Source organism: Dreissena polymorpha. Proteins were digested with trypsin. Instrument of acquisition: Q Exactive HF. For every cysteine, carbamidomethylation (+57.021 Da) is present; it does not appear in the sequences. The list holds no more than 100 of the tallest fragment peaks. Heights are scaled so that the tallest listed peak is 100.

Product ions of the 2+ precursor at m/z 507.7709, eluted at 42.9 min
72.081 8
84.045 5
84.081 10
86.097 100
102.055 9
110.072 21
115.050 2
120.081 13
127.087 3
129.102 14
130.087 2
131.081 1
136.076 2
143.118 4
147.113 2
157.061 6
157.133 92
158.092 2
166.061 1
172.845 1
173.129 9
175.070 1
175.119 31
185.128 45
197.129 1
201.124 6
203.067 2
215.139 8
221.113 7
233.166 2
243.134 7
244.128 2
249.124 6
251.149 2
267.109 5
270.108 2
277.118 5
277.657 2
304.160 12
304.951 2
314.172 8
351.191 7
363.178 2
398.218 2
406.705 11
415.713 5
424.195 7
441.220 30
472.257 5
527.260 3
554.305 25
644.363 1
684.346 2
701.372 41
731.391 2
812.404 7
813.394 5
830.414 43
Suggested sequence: ALEFLHER (0.99)
PTMs: none; Elemental formula: C46H71N13O13; Calculated monoisotopic mass: 1013.5294 Da; Matched intensity: 86%; Backbone bonds with an ion: 7 of 7; Neutral mass: 1013.527 Da
Explained peaks:
- 84.05: imm(E-H2O)
- 86.10: imm(L/I)
- 102.06: imm(E)
- 110.07: imm(H)
- 120.08: imm(F)
- 157.13: a2
- 158.09: y1-NH3
- 175.12: y1
- 185.13: b2
- 215.14: LE-CO internal
- 243.13: LE internal
- 249.12: EF-CO internal
- 251.15: LH internal
- 267.11: HE internal
- 277.12: EF internal
- 277.66: y4^2
- 304.16: y2
- 314.17: b3
- 351.19: y5^2
- 398.22: FLH internal
- 406.71: y6-H2O^2
- 415.71: y6^2
- 424.20: y3-NH3
- 441.22: y3
- 472.26: y7^2
- 527.26: EFLH internal
- 554.31: y4
- 684.35: y5-NH3
- 701.37: y5
- 812.40: y6-H2O
- 813.39: y6-NH3
- 830.41: y6